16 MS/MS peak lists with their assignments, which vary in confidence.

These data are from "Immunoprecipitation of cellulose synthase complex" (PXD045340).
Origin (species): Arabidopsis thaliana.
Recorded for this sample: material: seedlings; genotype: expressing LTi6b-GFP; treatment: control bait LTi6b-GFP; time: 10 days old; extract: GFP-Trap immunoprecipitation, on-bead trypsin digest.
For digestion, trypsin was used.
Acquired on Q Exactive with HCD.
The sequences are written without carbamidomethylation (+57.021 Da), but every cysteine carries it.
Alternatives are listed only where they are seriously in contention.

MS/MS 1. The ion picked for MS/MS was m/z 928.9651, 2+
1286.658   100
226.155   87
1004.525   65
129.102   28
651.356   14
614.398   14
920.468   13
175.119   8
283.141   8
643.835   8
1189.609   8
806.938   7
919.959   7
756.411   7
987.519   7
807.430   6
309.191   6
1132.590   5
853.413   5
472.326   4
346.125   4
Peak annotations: 651.36 is y7; 1004.53 is y11; 1132.59 is y12 +Q; 1189.61 is y13 +G; 1286.66 is y14 +P; 643.84 is y14++; 756.41 is y16++ +PK; 806.94 is y17++ +T; 346.13 is b3 +EDT; 853.41 is b8; 283.14 is y4-H2O; 987.52 is y11-NH3; 919.96 is p-H2O++; 920.47 is p-NH3++; 226.16 is PK internal
Matches:
#1 EDTPKPGQPGQAPRPAGPG, 90%
Molecular formula: C79H125N25O27
Explained intensity: 84%
Backbone bonds with an ion: 7 of 18
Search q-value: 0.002
Neutral mass: 1855.916 Da
Cleavage: one end was not made by the enzyme

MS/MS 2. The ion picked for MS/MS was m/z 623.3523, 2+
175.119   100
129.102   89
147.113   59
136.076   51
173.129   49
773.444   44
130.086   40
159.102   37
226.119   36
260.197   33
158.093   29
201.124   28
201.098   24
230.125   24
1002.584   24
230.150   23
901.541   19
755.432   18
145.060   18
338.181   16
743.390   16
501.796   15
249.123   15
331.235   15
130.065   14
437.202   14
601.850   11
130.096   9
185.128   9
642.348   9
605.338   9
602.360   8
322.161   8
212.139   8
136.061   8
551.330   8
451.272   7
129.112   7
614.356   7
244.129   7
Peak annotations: 147.11 is y1 +K; 260.20 is y2 +I; 331.24 is y3 +A; 773.44 is y7; 901.54 is y8 +K; 451.27 is y8++; 1002.58 is y9 +T; 501.80 is y9++; 551.33 is y10++ +V; 145.06 is b1 +(carb)-T; 244.13 is b2 +V; 129.10 is y1-H2O; 130.09 is y1-NH3; 755.43 is y7-H2O; 226.12 is b2-H2O; 614.36 is p-H2O++
Matches:
#1 (carb)-TVTKEEALAIK, 90%
Molecular formula: C54H96N14O19
Explained intensity: 46%
Backbone bonds with an ion: 7 of 10
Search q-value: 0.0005
Neutral mass: 1244.690 Da

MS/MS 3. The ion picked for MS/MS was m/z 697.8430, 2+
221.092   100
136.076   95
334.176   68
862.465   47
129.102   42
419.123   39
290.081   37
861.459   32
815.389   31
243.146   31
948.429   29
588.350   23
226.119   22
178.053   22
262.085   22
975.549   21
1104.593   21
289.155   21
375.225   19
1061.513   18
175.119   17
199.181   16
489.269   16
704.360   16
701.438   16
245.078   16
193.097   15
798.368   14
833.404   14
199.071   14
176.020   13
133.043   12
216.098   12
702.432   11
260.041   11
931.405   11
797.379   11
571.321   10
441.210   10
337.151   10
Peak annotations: 375.23 is y3 +KLD; 489.27 is y4 +N; 704.36 is y6 +SQ; 833.40 is y7 +E; 948.43 is y8 +D; 1061.51 is y9 +L; 221.09 is b2 +YG; 334.18 is b3 +L; 815.39 is y7-H2O; 931.41 is y8-NH3; 193.10 is a2; 216.10 is SQ internal; 243.15 is NK internal; 245.08 is DE internal; 136.08 is imm. Y
Matches:
#1 YGLLDESQNKLD, 99%
Molecular formula: C60H95N15O23
Explained intensity: 49%
Backbone bonds with an ion: 7 of 11
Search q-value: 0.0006
Neutral mass: 1393.671 Da
Cleavage: one end was not made by the enzyme

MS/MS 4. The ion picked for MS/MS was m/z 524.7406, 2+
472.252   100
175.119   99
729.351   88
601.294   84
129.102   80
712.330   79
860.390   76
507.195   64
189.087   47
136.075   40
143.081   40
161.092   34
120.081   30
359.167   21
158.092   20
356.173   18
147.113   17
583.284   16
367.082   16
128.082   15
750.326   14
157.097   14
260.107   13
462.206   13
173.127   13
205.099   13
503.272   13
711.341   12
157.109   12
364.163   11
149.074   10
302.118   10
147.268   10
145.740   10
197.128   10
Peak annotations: 175.12 is y1 +R; 359.17 is y3 +N(-nh3)S; 472.25 is y4 +L; 601.29 is y5 +E; 729.35 is y6 +Q; 860.39 is y7 +M; 189.09 is b2 +ST; 157.11 is y1-H2O; 158.09 is y1-NH3; 583.28 is y5-H2O; 711.34 is y6-H2O; 712.33 is y6-NH3; 356.17 is y6-H2O++; 302.12 is b3-H2O; 161.09 is a2; 260.11 is MQ internal
Matches:
#1 STMQELN(-nh3)SR, 70%
Neutral mass: 1047.467 Da

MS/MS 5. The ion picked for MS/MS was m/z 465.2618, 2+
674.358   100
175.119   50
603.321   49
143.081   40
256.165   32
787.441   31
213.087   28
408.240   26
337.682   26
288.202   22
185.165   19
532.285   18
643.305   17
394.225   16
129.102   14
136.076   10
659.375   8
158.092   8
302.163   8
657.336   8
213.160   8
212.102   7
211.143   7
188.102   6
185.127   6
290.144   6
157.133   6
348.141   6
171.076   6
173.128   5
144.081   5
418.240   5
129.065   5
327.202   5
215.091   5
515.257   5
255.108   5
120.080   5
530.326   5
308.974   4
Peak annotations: 175.12 is y1 +R; 290.14 is y2 +D; 418.24 is y3 +K; 532.29 is y4 +N; 603.32 is y5 +A; 302.16 is y5++; 674.36 is y6 +A; 337.68 is y6++; 787.44 is y7 +I; 394.23 is y7++; 143.08 is b1 +(carb)-V; 256.17 is b2 +I; 327.20 is b3 +A; 158.09 is y1-NH3; 515.26 is y4-NH3; 657.34 is y6-NH3; 157.13 is IA-CO internal; 185.13 is IA internal
Matches:
#1 (carb)-VIAANKDR, 90%
Molecular formula: C38H68N14O13
Explained intensity: 65%
Backbone bonds with an ion: 7 of 7
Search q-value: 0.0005
Neutral mass: 928.509 Da

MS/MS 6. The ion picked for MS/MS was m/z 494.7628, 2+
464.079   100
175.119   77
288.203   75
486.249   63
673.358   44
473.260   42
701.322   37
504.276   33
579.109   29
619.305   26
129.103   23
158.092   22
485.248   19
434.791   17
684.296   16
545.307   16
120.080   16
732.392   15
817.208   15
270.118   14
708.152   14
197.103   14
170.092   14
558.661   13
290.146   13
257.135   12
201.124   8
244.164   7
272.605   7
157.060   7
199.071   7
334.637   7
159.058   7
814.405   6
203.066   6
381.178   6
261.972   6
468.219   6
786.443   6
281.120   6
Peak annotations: 175.12 is y1 +R; 288.20 is y2 +L; 504.28 is y4 +SE; 619.31 is y5 +D; 732.39 is y6 +L; 257.14 is b2 +(carb)-GR; 485.25 is b4 +LD; 701.32 is b6 +SE; 814.41 is b7 +L; 158.09 is y1-NH3; 468.22 is b4-NH3; 684.30 is b6-NH3; 486.25 is p-NH3++; 203.07 is DS internal
Matches:
#1 (carb)-GRLDSELR, 80%
Neutral mass: 987.511 Da

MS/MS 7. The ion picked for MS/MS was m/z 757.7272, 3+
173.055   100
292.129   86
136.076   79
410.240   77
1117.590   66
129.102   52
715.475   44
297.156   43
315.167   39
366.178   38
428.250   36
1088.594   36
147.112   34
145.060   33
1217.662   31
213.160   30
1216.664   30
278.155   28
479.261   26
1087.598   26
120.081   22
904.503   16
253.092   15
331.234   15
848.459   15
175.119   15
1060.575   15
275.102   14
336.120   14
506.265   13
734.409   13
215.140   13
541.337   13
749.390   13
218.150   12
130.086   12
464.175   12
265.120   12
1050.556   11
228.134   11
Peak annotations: 147.11 is y1 +K; 278.16 is y2 +M; 506.27 is y4 +EV; 749.39 is y6 +KD; 1060.58 is y9 +PTL; 1117.59 is y10 +G; 1216.66 is y11 +V; 904.50 is y16++; 173.06 is b1 +(carb)-E; 336.12 is b2 +Y; 464.18 is b3 +Q; 129.10 is y1-H2O; 130.09 is y1-NH3; 145.06 is a1; 366.18 is IDH internal; 479.26 is IIDH internal; 136.08 is imm. Y; 1217.66 is y11 13C
Matches:
#1 (carb)-EYQIIDHLVGPTLKDEVMK, 90%
Molecular formula: C101H163N25O32S
Explained intensity: 51%
Backbone bonds with an ion: 10 of 18
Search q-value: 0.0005
Neutral mass: 2270.160 Da

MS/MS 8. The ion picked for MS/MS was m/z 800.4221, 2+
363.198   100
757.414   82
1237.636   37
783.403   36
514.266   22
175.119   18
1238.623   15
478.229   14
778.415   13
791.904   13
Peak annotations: 175.12 is y1 +R; 363.20 is y3 +ST; 478.23 is y4 +D; 514.27 is b4; 1237.64 is b11; 791.90 is p-NH3++
Matches:
#1 RIEDVTPIPTDSTR, 90%
Molecular formula: C67H114N20O25
Explained intensity: 58%
Backbone bonds with an ion: 4 of 13
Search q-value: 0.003
Neutral mass: 1598.830 Da
Cleavage: one end was not made by the enzyme

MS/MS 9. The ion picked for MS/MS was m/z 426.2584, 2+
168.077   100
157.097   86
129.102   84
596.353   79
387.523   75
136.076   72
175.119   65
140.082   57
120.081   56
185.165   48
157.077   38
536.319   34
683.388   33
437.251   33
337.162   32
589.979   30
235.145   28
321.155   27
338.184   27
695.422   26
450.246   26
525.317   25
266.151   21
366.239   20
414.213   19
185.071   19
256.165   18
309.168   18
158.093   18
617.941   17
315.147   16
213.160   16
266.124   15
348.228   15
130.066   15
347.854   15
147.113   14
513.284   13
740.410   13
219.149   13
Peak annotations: 147.11 is y1 +K; 525.32 is y5; 596.35 is y6 +A; 695.42 is y7 +V; 157.10 is b1 +(carb)-L; 256.17 is b2 +V; 437.25 is b5-H2O; 129.10 is a1; 266.12 is AGH internal; 337.16 is AAGH internal
Matches:
#1 (carb)-LVAAGHIK, 80%
Neutral mass: 850.502 Da

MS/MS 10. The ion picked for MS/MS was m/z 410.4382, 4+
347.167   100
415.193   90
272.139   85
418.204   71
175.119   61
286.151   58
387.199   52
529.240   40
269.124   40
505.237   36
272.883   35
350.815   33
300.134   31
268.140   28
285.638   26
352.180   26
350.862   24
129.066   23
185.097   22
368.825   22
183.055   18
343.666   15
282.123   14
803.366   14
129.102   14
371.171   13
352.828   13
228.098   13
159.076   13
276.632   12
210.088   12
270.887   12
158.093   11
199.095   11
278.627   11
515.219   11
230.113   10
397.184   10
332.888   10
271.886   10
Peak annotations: nothing assigned
Matches: no reliable match
Neutral mass: 1637.724 Da

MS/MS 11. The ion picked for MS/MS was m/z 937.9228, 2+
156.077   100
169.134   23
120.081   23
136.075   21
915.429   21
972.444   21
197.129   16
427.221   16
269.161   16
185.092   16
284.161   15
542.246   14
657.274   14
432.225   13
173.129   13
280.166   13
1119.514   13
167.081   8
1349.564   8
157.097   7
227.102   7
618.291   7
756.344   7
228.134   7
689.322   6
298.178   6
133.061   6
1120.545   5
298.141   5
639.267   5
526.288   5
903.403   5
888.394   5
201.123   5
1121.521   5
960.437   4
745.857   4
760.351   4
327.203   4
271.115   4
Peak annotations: 156.08 is y1 +H; 269.16 is y2 +L; 432.23 is y3 +Y; 618.29 is y5 +GE; 689.32 is y6 +A; 915.43 is y8 +PE; 972.44 is y9 +G; 1119.51 is y10 +F; 1349.56 is y12 +DD; 888.39 is y16++; 197.13 is b2 +VP; 284.16 is b3 +S; 526.29 is b5 +LE; 756.34 is b7 +DD; 903.40 is b8 +F; 960.44 is b9 +G; 169.13 is a2; 157.10 is PS-CO internal; 167.08 is PS-H2O internal; 173.13 is SL-CO internal; 185.09 is PS internal; 201.12 is SL internal; 227.10 is PE internal; 280.17 is PSL-H2O internal; 298.14 is PEA internal; 298.18 is PSL internal; 427.22 is PSLE internal; 542.25 is PSLED internal; 657.27 is PSLEDD internal; 120.08 is imm. F; 136.08 is imm. Y
Matches:
#1 VPSLEDDFGPEAGEYLH, 99%
Molecular formula: C84H119N19O30
Explained intensity: 91%
Backbone bonds with an ion: 12 of 16
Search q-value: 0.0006
Neutral mass: 1873.831 Da
Cleavage: one end was not made by the enzyme

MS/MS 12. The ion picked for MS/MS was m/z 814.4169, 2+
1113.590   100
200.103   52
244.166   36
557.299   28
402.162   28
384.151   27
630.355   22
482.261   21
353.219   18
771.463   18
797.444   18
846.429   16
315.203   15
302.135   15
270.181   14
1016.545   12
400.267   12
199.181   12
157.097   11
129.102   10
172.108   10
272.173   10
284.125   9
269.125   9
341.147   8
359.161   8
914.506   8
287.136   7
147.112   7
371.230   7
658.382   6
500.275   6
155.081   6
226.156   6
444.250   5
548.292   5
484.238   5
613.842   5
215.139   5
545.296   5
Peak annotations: 272.17 is y2 +PR; 400.27 is y3 +K; 630.36 is y5 +TE; 846.43 is y7 +TD; 1016.55 is y9 +GL; 1113.59 is y10 +P; 557.30 is y10++; 613.84 is y11++ +L; 200.10 is b2 +(carb)-GV; 287.14 is b3 +S; 402.16 is b4 +D; 548.29 is y10-H2O++; 269.13 is b3-H2O; 384.15 is b4-H2O; 172.11 is a2; 155.08 is PG internal; 215.14 is LT internal; 226.16 is KP internal; 284.13 is VSD-H2O internal; 302.14 is VSD internal; 484.24 is PGLTD internal
Matches:
#1 (carb)-GVSDLPGLTDTEKPR, 75%
Neutral mass: 1626.819 Da

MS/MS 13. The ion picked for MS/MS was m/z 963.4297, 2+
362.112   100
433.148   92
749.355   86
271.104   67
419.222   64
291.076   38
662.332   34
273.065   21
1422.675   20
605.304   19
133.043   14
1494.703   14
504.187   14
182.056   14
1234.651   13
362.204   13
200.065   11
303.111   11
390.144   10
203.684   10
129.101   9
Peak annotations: 362.20 is y3 +NTK; 419.22 is y4 +G; 605.30 is y5 +W; 662.33 is y6 +G; 749.36 is y7 +S; 1422.68 is y13; 291.08 is b2 +(carb)-SC; 362.11 is b3 +A; 433.15 is b4 +A; 504.19 is b5 +A; 129.10 is y1-H2O; 273.07 is b2-H2O; 303.11 is CAA internal; 133.04 is imm. C(cam)
Matches:
#1 (carb)-SCAAAGTECLISGWGNTK, 90%
Molecular formula: C78H124N24O29S2
Explained intensity: 79%
Backbone bonds with an ion: 9 of 17
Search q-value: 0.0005
Protein match: Trypsin (P00761)
Neutral mass: 1924.845 Da

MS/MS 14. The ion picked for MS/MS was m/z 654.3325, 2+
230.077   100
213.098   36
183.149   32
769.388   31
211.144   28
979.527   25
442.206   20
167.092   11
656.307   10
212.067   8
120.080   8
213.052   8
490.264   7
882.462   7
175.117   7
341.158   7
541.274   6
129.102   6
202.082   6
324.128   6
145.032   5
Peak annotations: 213.10 is y2 +HG; 341.16 is y3 +Q; 442.21 is y4 +T; 541.27 is y5 +V; 656.31 is y6 +D; 769.39 is y7 +I; 882.46 is y8 +L; 979.53 is y9 +P; 490.26 is y9++; 230.08 is b2 +DN; 324.13 is y3-NH3; 212.07 is b2-H2O; 213.05 is b2-NH3; 202.08 is a2; 183.15 is PL-CO internal; 211.14 is PL internal
Matches:
#1 DNVPLIDVTQHG, 99%
Molecular formula: C56H90N16O20
Explained intensity: 90%
Backbone bonds with an ion: 9 of 11
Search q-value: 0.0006
Neutral mass: 1306.650 Da
Cleavage: one end was not made by the enzyme

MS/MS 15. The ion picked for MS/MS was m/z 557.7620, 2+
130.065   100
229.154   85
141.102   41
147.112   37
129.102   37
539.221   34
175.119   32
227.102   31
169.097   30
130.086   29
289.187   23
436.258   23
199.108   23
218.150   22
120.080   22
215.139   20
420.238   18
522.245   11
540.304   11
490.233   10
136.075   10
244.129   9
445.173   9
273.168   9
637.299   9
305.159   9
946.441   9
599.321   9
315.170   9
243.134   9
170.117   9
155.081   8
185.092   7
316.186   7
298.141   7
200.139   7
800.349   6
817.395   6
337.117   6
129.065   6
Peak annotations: 147.11 is y1 +K; 218.15 is y2 +A; 289.19 is y3 +A; 436.26 is y4 +F; 599.32 is y5 +Y; 817.40 is y6 +W(diox); 946.44 is y7 +E; 522.25 is y8++ +P; 169.10 is b2 +AP; 298.14 is b3 +E; 129.10 is y1-H2O; 130.09 is y1-NH3; 200.14 is y2-H2O; 800.35 is y6-NH3; 141.10 is a2; 445.17 is PEW(diox) internal; 120.08 is imm. F; 136.08 is imm. Y
Matches:
#1 APEW(diox)YFAAK, 90%
Molecular formula: C54H71N11O15
Explained intensity: 42%
Backbone bonds with an ion: 8 of 8
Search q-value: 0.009
Protein match: Cellulose synthase A catalytic subunit 3 [UDP-forming] (CESA3, Q941L0)
Neutral mass: 1113.509 Da

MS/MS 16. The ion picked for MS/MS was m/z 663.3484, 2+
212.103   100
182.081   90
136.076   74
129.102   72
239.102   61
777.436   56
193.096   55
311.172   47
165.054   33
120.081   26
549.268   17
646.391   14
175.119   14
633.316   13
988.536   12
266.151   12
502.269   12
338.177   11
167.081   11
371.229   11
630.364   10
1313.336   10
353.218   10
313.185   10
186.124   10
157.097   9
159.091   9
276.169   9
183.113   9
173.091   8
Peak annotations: 182.08 is y1 +Y; 239.10 is y2 +G; 338.18 is y3 +V; 549.27 is y5 +PN; 276.17 is b2 +FK; 646.39 is b6; 777.44 is b7 +M; 988.54 is b9 +PN; 129.10 is GV-CO internal; 157.10 is GV internal; 186.12 is KG internal; 212.10 is PN internal; 311.17 is PNV internal; 371.23 is GVTL internal; 120.08 is imm. F; 136.08 is imm. Y
Matches:
#1 FKGVTLMPNVGY, 99%
Molecular formula: C62H96N14O16S
Explained intensity: 74%
Backbone bonds with an ion: 6 of 11
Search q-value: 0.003
Neutral mass: 1324.682 Da
Cleavage: one end was not made by the enzyme